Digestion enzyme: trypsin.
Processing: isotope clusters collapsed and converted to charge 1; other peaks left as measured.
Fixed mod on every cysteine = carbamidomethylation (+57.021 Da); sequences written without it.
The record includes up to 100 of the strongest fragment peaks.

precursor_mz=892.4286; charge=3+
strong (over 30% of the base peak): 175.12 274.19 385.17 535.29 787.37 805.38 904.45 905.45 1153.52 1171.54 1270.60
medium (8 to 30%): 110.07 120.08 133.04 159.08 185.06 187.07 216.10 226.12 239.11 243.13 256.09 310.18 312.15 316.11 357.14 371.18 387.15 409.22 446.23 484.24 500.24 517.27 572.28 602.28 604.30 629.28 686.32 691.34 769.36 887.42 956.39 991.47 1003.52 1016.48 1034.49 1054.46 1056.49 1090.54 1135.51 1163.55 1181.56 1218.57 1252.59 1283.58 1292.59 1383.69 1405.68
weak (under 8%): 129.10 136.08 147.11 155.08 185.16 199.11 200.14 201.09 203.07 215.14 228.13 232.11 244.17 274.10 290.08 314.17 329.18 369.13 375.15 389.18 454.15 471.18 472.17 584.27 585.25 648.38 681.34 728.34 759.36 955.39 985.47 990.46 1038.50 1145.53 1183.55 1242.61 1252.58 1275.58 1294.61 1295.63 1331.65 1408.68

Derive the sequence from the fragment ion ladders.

Given a precursor m/z of 892.4286 and a charge of 3+, the neutral mass equals 2674.264 Da.

y series, C-terminal end first, starting from the mass of water plus a proton (19.018):
y1 175.12: +156.10 = R
y2 274.19: +99.07 = V
y4 446.23: +172.04 = a gap that could be D + G
y5 517.27: +71.04 = A
y6 604.30: +87.03 = S
y7 691.34: +87.04 = S
y8 805.38: +114.04 = N
y9 904.45: +99.07 = V
y10 1003.52: +99.07 = V
y11 1163.55: +160.03 = C(+57.02)
y12 1292.59: +129.04 = E
y13 1405.68: +113.09 = L/I
From: last y ion; to: whole peptide (MH+); difference: 1269.59 = a gap that this step does not resolve

b fragments, read from the N-terminus, starting with one proton (1.007):
b2 239.11: +238.10 = a gap that could be H + T
b4 409.22: +170.11 = a gap that could be A + V, or G + L/I
b5 572.28: +163.06 = Y
b6 686.32: +114.04 = N
b7 787.37: +101.05 = T
b9 985.47: +198.10 = a gap that could be P + T
b(n) 1171.54: +186.07 = a gap that could be W, or A + D, or E + G
b(n) 1270.60: +99.06 = V
b(n) 1383.69: +113.09 = L/I

So far the sequence reads (238.10 Da)(170.11 Da)YNT(198.10 Da)(186.07 Da)VLECVVNSSA(172.04 Da)VR, with masses in place of the unread parts. Leu and Ile weigh the same, so both are written L.

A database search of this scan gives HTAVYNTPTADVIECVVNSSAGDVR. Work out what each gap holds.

HT accounts for the 238.10 gap (calc. 238.107).
AV accounts for the 170.11 gap (calc. 170.106).
PT accounts for the 198.10 gap (calc. 198.100).
AD accounts for the 186.07 gap (calc. 186.064).
GD accounts for the 172.04 gap (calc. 172.048).
The peptide's calculated mass is 2674.266 Da.

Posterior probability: 0.99
Assignments: y2 (274.19), b11 (1171.54), b11-18 (1153.52), b7 (787.37), y8 (805.38), b12 (1270.60), int. PTAD (385.17), y9 (904.45), y1 (175.12), y11 (1163.55), y7 (691.34), y12 (1292.59), b7-18 (769.36), y6 (604.30), b6 (686.32), y10 (1003.52), y5 (517.27), b4 (409.22), immonium H (110.07), int. AD (187.07), y9-17 (887.42), y5-17 (500.24), int. IE (243.13), b13 (1383.69), int. NT (216.10), b5 (572.28), b9-18^2 (484.24), y13 (1405.68), int. SA (159.08), immonium C(cam) (133.04), b12-18 (1252.59), y4 (446.23), b2 (239.11), int. IE-28 (215.14), immonium Y (136.08), b10-18 (1038.50), b9 (985.47), int. EC (290.08), int. TP (199.11), y11-18 (1145.53), a12 (1242.61)